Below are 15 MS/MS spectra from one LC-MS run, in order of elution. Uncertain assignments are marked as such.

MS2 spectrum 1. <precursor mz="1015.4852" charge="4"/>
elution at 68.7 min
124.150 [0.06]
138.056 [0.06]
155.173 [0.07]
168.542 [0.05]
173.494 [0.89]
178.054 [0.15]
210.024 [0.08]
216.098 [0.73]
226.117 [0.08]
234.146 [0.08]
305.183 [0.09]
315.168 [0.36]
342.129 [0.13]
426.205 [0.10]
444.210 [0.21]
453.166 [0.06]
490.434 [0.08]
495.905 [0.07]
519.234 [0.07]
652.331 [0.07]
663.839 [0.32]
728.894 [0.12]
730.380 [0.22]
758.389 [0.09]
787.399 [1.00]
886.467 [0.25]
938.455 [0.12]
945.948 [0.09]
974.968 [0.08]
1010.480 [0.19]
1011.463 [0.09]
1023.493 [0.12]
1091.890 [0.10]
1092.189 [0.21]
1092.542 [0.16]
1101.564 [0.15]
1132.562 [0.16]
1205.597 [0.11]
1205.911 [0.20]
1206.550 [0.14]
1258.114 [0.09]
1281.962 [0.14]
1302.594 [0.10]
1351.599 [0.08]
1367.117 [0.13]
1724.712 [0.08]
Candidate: SQVEPEDPKSQVEPEDPKSQVGPEDPQSQVGPEQAASK selected as M+1
Estimated confidence: 90%
Elemental formula: C170H269N47O68 | Intensity explained: 51% | Backbone bonds with an ion: 12 of 37
Marked peaks:
m/z 216.098: b2
m/z 226.117: internal PQ
m/z 234.146: y2
m/z 305.183: y3
m/z 315.168: b3
m/z 342.129: internal PED
m/z 426.205: b4-H2O
m/z 444.210: b4
m/z 663.839: y13 2+
m/z 730.380: y7
m/z 787.399: y8
m/z 886.467: y9
m/z 1010.480: b9
m/z 1101.564: y11
m/z 1132.562: y22 2+

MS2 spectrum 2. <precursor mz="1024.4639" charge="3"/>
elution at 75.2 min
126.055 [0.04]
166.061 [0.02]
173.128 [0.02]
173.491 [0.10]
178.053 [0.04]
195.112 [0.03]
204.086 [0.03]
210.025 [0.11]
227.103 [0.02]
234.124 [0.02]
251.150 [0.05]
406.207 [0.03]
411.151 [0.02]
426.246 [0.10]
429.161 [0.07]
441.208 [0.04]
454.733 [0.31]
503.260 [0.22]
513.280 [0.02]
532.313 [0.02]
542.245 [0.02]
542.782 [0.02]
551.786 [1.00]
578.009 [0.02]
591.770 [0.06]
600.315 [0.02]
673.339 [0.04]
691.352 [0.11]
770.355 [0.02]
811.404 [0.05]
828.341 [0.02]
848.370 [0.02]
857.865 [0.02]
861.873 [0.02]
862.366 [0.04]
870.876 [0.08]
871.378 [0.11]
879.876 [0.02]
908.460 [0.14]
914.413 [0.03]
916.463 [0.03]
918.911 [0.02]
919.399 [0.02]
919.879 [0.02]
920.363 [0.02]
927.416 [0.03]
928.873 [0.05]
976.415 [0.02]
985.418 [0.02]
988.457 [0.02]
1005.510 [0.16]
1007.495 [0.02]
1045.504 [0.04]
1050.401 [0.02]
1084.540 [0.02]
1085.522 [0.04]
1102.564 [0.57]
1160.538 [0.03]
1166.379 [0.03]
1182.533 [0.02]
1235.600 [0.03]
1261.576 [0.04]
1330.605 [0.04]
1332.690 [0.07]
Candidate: IHPQSQPQEDTS(ph)PESDIPPPPNSSPPGR
Estimated confidence: 80%
Lower-ranked matches: IHPQSQPQEDTSPES(ph)DIPPPPNSSPPGR - 15%
Localization is not certain.
Marked peaks for the first candidate:
m/z 195.112: internal PP
m/z 227.103: internal PE
m/z 251.150: b2
m/z 406.207: y8 2+
m/z 426.246: y4
m/z 429.161: internal PESD
m/z 441.208: internal PQSQ
m/z 454.733: y9 2+
m/z 503.260: y10 2+
m/z 513.280: y5
m/z 542.245: internal PESDI
m/z 542.782: y11-H2O 2+
m/z 551.786: y11 2+
m/z 600.315: y6
m/z 673.339: b6-H2O
m/z 691.352: b6
m/z 811.404: y8
m/z 879.876: b16-H3PO4 2+
m/z 908.460: y9
m/z 916.463: b8
m/z 920.363: b16-NH3 2+
m/z 928.873: b16 2+
m/z 976.415: b17-H2O 2+
m/z 985.418: b17 2+
m/z 1005.510: y10
m/z 1045.504: b9
m/z 1102.564: y11
m/z 1160.538: b10
m/z 1261.576: b11
m/z 1330.605: b12-H3PO4

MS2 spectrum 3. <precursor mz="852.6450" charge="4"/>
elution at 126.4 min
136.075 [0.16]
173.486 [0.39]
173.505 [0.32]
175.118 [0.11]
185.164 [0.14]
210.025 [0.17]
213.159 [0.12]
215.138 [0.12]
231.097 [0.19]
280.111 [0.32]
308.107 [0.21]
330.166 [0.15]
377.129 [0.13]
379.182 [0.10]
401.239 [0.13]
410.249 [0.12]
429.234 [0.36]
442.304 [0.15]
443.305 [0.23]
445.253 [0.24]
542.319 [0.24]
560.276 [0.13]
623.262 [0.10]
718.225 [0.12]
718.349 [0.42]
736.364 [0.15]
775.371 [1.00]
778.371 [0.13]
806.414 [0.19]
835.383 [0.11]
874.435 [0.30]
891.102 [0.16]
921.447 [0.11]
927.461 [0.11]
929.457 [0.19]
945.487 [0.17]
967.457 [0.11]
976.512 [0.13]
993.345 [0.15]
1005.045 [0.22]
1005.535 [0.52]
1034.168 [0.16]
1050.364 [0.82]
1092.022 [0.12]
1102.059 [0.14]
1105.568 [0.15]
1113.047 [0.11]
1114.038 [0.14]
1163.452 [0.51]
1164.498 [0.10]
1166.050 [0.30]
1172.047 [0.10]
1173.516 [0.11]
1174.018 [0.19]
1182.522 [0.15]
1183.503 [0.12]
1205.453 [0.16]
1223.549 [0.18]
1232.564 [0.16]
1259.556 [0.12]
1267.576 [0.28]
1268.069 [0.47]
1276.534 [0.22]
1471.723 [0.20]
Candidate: C(cam)FSIDNPGYEPEVVAVHPGGDTVAVGGTDGNVR plus a sodium ion in place of a proton (+21.982 Da), site not determined
Estimated confidence: 40%
Marked peaks:
m/z 136.075: imm Y
m/z 175.118: y1
m/z 280.111: a2
m/z 308.107: b2
m/z 377.129: b3-H2O
m/z 379.182: y8-H2O 2+
m/z 445.253: y4
m/z 560.276: y5
m/z 718.349: y7
m/z 736.364: y16 2+
m/z 775.371: y8
m/z 874.435: y9
m/z 927.461: y10-H2O
m/z 945.487: y10
m/z 967.457: y29 3+
m/z 1034.168: y31 3+
m/z 1102.059: y23 2+
m/z 1173.516: b22-H2O 2+
m/z 1174.018: b22-NH3 2+
m/z 1182.522: b22 2+
m/z 1205.453: b10
m/z 1223.549: b23-NH3 2+
m/z 1267.576: b24 2+
m/z 1268.069: b24 2+ iso1
m/z 1471.723: y16

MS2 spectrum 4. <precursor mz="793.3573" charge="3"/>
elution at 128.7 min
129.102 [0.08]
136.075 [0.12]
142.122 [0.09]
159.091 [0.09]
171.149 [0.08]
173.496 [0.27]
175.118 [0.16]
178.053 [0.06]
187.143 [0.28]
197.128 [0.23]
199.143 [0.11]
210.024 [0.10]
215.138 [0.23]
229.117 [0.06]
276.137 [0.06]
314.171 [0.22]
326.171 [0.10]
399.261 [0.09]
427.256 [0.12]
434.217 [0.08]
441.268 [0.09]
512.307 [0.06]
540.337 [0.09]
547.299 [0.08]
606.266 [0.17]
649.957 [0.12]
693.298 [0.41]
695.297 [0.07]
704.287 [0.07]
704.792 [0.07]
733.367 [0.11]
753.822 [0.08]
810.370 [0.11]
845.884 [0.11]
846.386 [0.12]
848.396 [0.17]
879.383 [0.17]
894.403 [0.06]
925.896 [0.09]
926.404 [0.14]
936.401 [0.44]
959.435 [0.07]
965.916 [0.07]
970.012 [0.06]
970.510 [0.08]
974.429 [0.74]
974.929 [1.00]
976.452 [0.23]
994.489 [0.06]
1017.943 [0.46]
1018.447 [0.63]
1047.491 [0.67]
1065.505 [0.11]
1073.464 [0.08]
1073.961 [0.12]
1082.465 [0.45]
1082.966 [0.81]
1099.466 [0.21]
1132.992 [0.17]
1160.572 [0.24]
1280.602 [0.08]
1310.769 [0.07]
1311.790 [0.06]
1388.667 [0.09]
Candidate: no confident match

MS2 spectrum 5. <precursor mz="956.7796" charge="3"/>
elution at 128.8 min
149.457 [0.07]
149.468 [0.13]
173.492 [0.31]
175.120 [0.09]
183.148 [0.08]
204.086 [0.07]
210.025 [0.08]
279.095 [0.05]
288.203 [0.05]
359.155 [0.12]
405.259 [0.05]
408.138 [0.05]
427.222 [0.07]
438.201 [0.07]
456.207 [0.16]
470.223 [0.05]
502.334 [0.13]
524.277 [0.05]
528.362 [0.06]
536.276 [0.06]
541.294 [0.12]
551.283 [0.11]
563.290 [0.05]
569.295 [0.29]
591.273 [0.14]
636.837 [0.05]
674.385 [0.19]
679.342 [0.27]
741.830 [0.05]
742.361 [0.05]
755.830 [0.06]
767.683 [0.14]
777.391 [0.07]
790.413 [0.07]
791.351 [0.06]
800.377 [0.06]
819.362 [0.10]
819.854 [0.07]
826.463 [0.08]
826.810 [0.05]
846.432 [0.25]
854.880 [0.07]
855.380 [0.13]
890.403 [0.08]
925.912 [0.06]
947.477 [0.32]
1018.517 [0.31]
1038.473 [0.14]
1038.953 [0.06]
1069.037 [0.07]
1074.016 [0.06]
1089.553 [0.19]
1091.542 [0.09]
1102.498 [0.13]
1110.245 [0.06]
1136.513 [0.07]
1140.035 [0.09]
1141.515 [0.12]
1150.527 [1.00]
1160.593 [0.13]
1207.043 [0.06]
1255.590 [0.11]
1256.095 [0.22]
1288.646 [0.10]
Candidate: VGDSPIPGAGAYADDTAGAAAATGDGDTLLR with a sodium ion in place of a proton (+21.982 Da); the site is not settled
Estimated confidence: 40%
Marked peaks:
m/z 175.120: y1
m/z 288.203: y2
m/z 359.155: b4
m/z 438.201: b5-H2O
m/z 456.207: b5
m/z 502.334: y4
m/z 536.276: y11-H2O 2+
m/z 541.294: a6
m/z 551.283: b6-H2O
m/z 569.295: b6
m/z 674.385: y6
m/z 846.432: y8
m/z 947.477: y9
m/z 1018.517: y10
m/z 1089.553: y11
m/z 1141.515: y25-H2O 2+
m/z 1150.527: y25 2+
m/z 1160.593: y12
m/z 1255.590: y27 2+
m/z 1256.095: y27 2+ iso1
m/z 1288.646: y14

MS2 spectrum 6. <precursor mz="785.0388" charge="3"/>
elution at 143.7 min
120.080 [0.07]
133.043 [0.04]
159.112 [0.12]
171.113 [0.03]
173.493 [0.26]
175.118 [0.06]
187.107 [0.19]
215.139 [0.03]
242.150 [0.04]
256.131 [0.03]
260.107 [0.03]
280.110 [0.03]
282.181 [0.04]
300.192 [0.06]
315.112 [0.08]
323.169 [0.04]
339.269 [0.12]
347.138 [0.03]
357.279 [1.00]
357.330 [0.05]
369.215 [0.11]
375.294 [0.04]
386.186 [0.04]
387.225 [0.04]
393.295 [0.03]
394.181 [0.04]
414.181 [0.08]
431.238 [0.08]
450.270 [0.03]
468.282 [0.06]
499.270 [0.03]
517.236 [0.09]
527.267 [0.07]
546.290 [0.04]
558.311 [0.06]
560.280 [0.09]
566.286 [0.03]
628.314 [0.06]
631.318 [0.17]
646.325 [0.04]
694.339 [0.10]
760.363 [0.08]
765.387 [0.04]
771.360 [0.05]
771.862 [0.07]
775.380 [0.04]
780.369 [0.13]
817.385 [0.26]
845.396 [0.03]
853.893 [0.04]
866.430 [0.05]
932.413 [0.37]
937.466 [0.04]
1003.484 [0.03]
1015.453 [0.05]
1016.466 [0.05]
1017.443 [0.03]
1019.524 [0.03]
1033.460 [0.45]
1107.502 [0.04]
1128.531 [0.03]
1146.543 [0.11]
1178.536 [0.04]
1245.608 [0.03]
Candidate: SVLSVC(cam)FPGC(cam)VLTN(deam)GEAEQQR selected as M+1
Estimated confidence: 90%
Elemental formula: C98H158N28O35S2 | Intensity explained: 59% | Backbone bonds with an ion: 15 of 20
Marked peaks:
m/z 120.080: imm F
m/z 133.043: imm C(cam)
m/z 159.112: a2
m/z 175.118: y1
m/z 187.107: b2
m/z 215.139: internal LT
m/z 260.107: internal VC(cam)
m/z 282.181: b3-H2O
m/z 300.192: b3
m/z 315.112: internal PGC(cam)
m/z 347.138: internal SVC(cam)
m/z 369.215: b4-H2O
m/z 387.225: b4
m/z 414.181: internal PGC(cam)V
m/z 431.238: y3
m/z 468.282: b5-H2O
m/z 517.236: y9 2+
m/z 527.267: internal PGC(cam)VL
m/z 560.280: y4
m/z 628.314: b6-H2O
m/z 631.318: y5
m/z 646.325: b6
m/z 760.363: y6
m/z 771.360: y14-H2O 2+
m/z 771.862: y14-NH3 2+
m/z 775.380: b7-H2O
m/z 780.369: y14 2+
m/z 817.385: y7
m/z 845.396: y15-NH3 2+
m/z 853.893: y15 2+
m/z 932.413: y8
m/z 1015.453: y9-H2O
m/z 1033.460: y9
m/z 1107.502: b10
m/z 1128.531: y10-H2O
m/z 1146.543: y10
m/z 1245.608: y11

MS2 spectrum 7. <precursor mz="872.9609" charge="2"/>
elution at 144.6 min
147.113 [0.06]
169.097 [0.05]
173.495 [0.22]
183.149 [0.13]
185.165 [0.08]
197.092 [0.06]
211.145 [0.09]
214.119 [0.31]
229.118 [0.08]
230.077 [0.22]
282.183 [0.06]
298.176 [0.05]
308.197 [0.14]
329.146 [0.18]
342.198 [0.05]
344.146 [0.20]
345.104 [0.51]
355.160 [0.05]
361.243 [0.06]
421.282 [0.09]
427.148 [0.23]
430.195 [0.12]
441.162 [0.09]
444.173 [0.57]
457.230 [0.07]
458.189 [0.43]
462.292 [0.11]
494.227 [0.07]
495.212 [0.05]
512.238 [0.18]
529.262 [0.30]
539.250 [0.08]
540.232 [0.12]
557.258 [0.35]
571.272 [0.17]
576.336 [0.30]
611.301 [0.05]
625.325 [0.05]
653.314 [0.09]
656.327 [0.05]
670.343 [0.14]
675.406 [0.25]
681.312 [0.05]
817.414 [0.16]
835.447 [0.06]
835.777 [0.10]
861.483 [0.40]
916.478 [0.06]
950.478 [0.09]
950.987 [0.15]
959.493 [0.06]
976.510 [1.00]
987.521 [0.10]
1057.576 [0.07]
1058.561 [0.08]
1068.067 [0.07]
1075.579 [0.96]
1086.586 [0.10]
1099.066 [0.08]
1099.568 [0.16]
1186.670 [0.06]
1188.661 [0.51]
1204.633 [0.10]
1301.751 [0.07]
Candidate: VNDDIIVN(deam)WVNTTLK
Estimated confidence: 98%
Elemental formula: C78H125N19O26 | Intensity explained: 71% | Backbone bonds with an ion: 12 of 14
Marked peaks:
m/z 147.113: y1
m/z 197.092: b2-NH3
m/z 214.119: b2
m/z 229.118: internal DI
m/z 230.077: internal ND
m/z 329.146: b3
m/z 344.146: internal DDI
m/z 345.104: internal NDD
m/z 361.243: y3
m/z 427.148: b4-NH3
m/z 444.173: b4
m/z 457.230: internal DDII
m/z 458.189: internal NDDI
m/z 462.292: y4
m/z 529.262: a5
m/z 539.250: b5-H2O
m/z 540.232: b5-NH3
m/z 557.258: b5
m/z 576.336: y5
m/z 653.314: b6-NH3
m/z 670.343: b6
m/z 675.406: y6
m/z 861.483: y7
m/z 959.493: y8-NH3
m/z 976.510: y8
m/z 1057.576: y9-H2O
m/z 1058.561: y9-NH3
m/z 1075.579: y9
m/z 1188.661: y10
m/z 1301.751: y11

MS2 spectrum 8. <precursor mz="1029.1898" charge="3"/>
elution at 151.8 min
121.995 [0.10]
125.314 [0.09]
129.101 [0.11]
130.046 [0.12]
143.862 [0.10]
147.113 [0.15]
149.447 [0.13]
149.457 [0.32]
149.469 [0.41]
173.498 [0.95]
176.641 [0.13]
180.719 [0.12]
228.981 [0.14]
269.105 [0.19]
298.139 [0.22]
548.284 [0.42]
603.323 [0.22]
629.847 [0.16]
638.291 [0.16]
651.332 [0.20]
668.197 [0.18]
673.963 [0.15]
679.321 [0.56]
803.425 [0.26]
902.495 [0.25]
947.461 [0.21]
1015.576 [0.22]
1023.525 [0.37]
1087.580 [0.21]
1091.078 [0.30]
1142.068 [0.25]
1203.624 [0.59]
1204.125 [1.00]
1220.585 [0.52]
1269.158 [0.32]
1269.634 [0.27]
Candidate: APEIHMPEPLC(cam)LIGSTEGHLVTNQEALK selected as M+1
Estimated confidence: 90%
Elemental formula: C134H218N36O43S2 | Intensity explained: 44% | Backbone bonds with an ion: 8 of 27
Marked peaks:
m/z 129.101: y1-H2O
m/z 147.113: y1
m/z 298.139: b3
m/z 548.284: b5
m/z 638.291: b11 2+
m/z 651.332: a6
m/z 679.321: b6
m/z 803.425: y7
m/z 902.495: y8
m/z 1015.576: y9
m/z 1203.624: y22 2+
m/z 1204.125: y22 2+ iso1
m/z 1269.158: y23 2+

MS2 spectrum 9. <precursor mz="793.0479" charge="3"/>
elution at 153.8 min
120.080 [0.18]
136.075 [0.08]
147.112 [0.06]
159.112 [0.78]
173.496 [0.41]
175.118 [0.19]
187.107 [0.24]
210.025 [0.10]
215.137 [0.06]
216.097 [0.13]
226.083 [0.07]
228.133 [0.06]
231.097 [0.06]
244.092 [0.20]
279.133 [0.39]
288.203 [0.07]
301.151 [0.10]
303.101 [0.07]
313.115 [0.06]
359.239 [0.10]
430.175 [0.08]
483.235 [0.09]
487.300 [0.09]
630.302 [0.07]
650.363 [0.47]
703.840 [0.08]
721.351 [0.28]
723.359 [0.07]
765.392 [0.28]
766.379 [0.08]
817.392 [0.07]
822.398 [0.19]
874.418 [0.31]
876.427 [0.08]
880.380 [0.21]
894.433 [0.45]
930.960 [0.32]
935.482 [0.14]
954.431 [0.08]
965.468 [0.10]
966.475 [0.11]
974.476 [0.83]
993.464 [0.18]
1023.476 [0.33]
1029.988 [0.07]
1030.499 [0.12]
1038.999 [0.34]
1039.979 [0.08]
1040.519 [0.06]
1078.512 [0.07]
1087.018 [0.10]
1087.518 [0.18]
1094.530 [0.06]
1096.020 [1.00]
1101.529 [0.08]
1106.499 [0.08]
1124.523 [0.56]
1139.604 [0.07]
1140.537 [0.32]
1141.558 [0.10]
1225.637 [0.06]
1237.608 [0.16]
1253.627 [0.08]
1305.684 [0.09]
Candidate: none found

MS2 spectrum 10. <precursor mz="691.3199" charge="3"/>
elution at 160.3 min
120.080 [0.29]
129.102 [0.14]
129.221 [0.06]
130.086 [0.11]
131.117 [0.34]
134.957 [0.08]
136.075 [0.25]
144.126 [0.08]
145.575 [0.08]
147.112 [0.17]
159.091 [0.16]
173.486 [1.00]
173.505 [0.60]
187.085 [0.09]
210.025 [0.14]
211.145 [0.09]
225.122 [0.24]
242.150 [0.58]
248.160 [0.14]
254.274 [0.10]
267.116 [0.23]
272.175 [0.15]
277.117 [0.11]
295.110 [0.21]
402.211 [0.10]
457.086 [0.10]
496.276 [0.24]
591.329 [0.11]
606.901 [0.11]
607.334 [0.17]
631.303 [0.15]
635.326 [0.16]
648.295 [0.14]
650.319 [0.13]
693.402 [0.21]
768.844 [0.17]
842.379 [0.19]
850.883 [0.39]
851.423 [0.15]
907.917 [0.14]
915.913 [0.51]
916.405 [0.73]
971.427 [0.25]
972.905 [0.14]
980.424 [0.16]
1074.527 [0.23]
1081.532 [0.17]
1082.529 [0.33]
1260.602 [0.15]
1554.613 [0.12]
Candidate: IQMYFEWSDGTPVTFTK, carrying a sodium ion in place of a proton (+21.982 Da) at an undetermined site
Estimated confidence: 40%
Marked peaks:
m/z 120.080: imm F
m/z 129.102: y1-H2O
m/z 130.086: y1-NH3
m/z 136.075: imm Y
m/z 147.112: y1
m/z 159.091: imm W
m/z 225.122: b2-NH3
m/z 242.150: b2
m/z 248.160: y2
m/z 496.276: y4
m/z 768.844: y13 2+
m/z 915.913: y15 2+
m/z 971.427: y16-NH3 2+
m/z 980.424: b7-H2O
m/z 1074.527: y10
m/z 1260.602: y11

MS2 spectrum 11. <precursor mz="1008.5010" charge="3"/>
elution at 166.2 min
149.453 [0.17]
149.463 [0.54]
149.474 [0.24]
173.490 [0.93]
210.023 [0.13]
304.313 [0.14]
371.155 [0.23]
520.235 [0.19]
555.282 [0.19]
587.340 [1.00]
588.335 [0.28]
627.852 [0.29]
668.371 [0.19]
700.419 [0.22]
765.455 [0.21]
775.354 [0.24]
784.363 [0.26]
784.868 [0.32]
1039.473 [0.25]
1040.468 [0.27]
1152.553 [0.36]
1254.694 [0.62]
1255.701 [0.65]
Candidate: N(deam)ADLHSGTELIVDNSMAPASDLALPLETK
Estimated confidence: 45%
Marked peaks:
m/z 371.155: internal PASD
m/z 520.235: b10 2+
m/z 587.340: y5
m/z 627.852: y12 2+
m/z 700.419: y6
m/z 775.354: b15-H2O 2+
m/z 784.363: b15 2+
m/z 784.868: b15 2+ iso1
m/z 1039.473: b10
m/z 1040.468: b10 iso1
m/z 1152.553: b11
m/z 1254.694: y12
m/z 1255.701: y12 iso1

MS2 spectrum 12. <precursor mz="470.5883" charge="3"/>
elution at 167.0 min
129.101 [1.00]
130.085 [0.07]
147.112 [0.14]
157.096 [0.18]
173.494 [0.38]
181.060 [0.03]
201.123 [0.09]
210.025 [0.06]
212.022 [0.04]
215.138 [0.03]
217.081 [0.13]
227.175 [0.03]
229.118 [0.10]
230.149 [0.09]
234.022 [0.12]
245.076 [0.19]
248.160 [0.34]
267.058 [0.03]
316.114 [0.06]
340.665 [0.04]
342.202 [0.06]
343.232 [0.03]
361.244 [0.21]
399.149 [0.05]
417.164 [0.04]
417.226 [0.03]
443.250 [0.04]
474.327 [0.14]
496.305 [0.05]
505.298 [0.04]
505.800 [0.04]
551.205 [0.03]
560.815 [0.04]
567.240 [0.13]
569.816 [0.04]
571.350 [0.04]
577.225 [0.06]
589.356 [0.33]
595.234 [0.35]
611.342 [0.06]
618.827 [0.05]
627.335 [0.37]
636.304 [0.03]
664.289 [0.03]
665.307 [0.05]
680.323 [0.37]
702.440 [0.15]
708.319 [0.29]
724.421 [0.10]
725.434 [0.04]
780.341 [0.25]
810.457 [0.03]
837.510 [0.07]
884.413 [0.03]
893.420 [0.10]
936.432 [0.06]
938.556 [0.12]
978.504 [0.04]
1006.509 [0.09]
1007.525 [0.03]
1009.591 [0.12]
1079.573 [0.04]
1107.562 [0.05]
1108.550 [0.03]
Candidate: GVDEATIIDILTK with a sodium ion in place of a proton (+21.982 Da) (unlocalised)
Estimated confidence: 90%
Marked peaks:
m/z 129.101: a2
m/z 130.085: y1-NH3
m/z 147.112: y1
m/z 157.096: b2
m/z 215.138: internal TI
m/z 217.081: internal DE-CO
m/z 227.175: internal II
m/z 230.149: y2-H2O
m/z 245.076: internal DE
m/z 248.160: y2
m/z 316.114: internal DEA
m/z 343.232: y3-H2O
m/z 361.244: y3
m/z 417.164: internal DEAT
m/z 474.327: y4
m/z 505.298: y9 2+
m/z 505.800: y9 2+ iso1
m/z 560.815: y10-H2O 2+
m/z 569.816: y10 2+
m/z 611.342: y5
m/z 618.827: y11-NH3 2+
m/z 627.335: y11 2+
m/z 724.421: y6
m/z 837.510: y7
m/z 936.432: b9
m/z 938.556: y8
m/z 1009.591: y9

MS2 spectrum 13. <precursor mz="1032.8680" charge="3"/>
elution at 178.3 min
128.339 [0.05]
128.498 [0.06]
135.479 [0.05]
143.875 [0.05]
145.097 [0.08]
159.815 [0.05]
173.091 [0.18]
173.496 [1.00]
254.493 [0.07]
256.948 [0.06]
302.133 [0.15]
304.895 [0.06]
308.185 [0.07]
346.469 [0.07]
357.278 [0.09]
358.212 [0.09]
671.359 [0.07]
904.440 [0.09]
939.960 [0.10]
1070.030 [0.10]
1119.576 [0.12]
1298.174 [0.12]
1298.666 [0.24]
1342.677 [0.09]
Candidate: TAELSPFIVFIAPTDQGTQTEALQQLQK with a sodium ion in place of a proton (+21.982 Da) (unlocalised)
Estimated confidence: 40%
Marked peaks:
m/z 145.097: a2
m/z 173.091: b2
m/z 302.133: b3
m/z 358.212: internal PFI
m/z 904.440: y16 2+
m/z 939.960: y17 2+
m/z 1070.030: y19 2+
m/z 1119.576: y20 2+
m/z 1298.174: y23 2+
m/z 1298.666: y23 2+ iso1

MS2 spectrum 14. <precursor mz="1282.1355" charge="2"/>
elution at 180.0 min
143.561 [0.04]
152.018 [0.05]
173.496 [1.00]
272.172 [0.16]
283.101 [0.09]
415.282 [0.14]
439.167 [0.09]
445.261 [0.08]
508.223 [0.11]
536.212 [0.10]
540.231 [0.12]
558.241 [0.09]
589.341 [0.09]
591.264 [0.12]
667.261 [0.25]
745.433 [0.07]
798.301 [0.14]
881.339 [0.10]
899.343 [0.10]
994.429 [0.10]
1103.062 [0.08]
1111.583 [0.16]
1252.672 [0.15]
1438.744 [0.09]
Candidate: C(pyrocam)PTPPMMTLISVGGQHQGVFGLPR
Estimated confidence: 40%
Marked peaks:
m/z 272.172: y2
m/z 439.167: b4
m/z 508.223: a5
m/z 536.212: b5
m/z 558.241: internal PPMMT
m/z 589.341: y5
m/z 667.261: b6
m/z 745.433: y7
m/z 798.301: b7
m/z 881.339: b8-H2O
m/z 899.343: b8
m/z 994.429: b9-H2O
m/z 1103.062: y21-NH3 2+
m/z 1111.583: y21 2+
m/z 1252.672: y12
m/z 1438.744: y14

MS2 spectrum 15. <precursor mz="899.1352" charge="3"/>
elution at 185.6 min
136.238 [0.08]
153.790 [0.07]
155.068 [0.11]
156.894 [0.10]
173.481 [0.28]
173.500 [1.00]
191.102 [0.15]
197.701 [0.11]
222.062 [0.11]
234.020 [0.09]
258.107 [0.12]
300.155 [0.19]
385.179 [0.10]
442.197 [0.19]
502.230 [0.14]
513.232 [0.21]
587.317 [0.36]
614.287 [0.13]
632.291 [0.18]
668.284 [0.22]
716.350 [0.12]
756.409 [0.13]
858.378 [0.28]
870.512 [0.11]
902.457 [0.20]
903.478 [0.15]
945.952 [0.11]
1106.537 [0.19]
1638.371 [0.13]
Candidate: LDALTELLGTALQQQQLPEPSQEAT selected as M+1
Estimated confidence: 60%
Marked peaks:
m/z 191.102: y2
m/z 300.155: b3
m/z 632.291: y6
m/z 756.409: b7
m/z 858.378: y8

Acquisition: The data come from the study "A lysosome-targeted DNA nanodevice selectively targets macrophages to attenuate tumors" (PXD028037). The material is from Mus musculus. The study asks why tumor-associated macrophages cross-present antigens poorly, linking this to hyperactive lysosomal cysteine protease activity, and tests a lysosome-targeted DNA nanodevice (E64-DNA) that inhibits these proteases in mouse tumor models. Proteomics compared whole-cell lysates of M1 and M2 bone marrow-derived macrophages and sorted M1-like and M2-like tumor-associated macrophages. The proteins were cleaved with trypsin. Note that the data were acquired on Orbitrap Fusion Lumos with HCD fragmentation.